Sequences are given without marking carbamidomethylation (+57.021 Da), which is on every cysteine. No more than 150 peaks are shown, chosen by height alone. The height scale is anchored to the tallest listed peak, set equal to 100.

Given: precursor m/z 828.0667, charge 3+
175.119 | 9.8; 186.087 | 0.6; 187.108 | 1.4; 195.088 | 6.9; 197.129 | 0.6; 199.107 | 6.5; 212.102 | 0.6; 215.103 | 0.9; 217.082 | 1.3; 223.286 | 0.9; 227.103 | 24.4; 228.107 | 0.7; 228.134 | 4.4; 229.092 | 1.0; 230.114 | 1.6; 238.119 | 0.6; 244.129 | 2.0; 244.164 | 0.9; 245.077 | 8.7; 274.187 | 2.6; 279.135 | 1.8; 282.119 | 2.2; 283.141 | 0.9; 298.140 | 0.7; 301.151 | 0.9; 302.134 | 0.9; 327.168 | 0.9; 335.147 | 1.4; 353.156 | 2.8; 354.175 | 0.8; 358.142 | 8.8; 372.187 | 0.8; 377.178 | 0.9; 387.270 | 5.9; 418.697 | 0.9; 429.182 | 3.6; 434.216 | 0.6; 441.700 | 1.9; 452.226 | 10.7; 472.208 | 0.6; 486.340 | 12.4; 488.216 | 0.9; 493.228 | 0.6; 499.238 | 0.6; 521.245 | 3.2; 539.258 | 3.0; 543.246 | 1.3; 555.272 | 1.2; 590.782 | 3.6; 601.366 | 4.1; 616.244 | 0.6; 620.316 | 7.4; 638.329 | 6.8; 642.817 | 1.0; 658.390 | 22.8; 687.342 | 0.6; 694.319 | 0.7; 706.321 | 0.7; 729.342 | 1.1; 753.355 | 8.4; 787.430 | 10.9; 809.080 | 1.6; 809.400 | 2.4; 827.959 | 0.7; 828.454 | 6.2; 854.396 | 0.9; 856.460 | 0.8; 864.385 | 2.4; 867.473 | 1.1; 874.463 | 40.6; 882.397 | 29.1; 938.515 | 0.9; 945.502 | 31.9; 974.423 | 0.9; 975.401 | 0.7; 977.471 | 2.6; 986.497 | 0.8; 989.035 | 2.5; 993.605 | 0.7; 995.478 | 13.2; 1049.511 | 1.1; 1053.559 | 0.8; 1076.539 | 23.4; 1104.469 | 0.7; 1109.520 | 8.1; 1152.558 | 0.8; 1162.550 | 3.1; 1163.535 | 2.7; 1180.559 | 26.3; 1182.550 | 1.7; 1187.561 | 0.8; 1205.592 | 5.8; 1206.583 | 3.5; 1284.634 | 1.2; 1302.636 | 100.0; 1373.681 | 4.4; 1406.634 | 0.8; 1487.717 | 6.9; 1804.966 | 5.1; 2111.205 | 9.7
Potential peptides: {"GHSAVSVDEINAPEMASEGDVLVR": "confident"}
Modifications: none; Chemical formula: C103H168N30O39S; Error: -0.9 ppm; Observed mass: 2481.178 Da
Assigned peaks:
175.119 y1
274.187 y2
387.270 y3
486.340 y4
601.366 y5
658.390 y6
787.430 y7
874.463 y8
945.502 y9
1076.539 y10
1205.592 y11
1302.636 y12
1373.681 y13
687.342 y13++
1487.717 y14
195.088 b2
282.119 b3
353.156 b4
452.226 b5
539.258 b6
638.329 b7
753.355 b8
377.178 b8++
882.397 b9
441.700 b9++
995.478 b10
1109.520 b11
1180.559 b12
590.782 b12++
856.460 y8-H2O
1187.561 y11-H2O
1284.634 y12-H2O
642.817 y12-H2O++
335.147 b4-H2O
434.216 b5-H2O
521.245 b6-H2O
620.316 b7-H2O
864.385 b9-H2O
977.471 b10-H2O
1162.550 b12-H2O
1163.535 b12-NH3
854.396 a9
1152.558 a12
186.087 int NA
187.108 int VS
199.107 int PE-CO
215.103 int VD
217.082 int SE
227.103 int PE
228.134 int IN
245.077 int DE
283.141 int NAP
298.140 int APE
302.134 int SVD
358.142 int PEM
429.182 int APEM
228.107 int PE isotope

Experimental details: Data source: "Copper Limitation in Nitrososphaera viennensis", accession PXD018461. The sample under study is from Nitrososphaera viennensis EN76. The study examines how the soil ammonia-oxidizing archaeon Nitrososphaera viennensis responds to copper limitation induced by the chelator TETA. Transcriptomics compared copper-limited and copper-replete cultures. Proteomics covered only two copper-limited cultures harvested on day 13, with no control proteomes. Sample conditions: strain: EN76; material: cells; treatment: copper limitation (TETA chelator); time: 13 days; extract: TRIzol protein extract. Enzymatic digestion was performed using trypsin. The instrument in this experiment was Q Exactive Plus. Multiply charged fragments may be listed at their singly charged m/z, since the data were charge-deconvoluted.